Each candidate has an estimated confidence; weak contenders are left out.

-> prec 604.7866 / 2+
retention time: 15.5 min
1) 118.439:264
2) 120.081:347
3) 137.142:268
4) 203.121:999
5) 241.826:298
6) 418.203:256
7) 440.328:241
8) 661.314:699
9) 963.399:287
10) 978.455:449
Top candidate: MVCTLGPASDSK (prob. 0.60); another sequence or form (prob. 0.40)
Peaks accounted for: 203.121: a2; 661.314: y7; 978.455: y10

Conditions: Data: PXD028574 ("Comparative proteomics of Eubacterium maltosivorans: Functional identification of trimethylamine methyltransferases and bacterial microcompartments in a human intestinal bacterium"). The specimen is from Eubacterium maltosivorans. Experimental condition: material: cells; medium: basal medium with 2.5 g/L peptone and 2.5 g/L yeast extract; time: late exponential phase. The digestion used trypsin. Instrument: Orbitrap Exploris 480, HCD.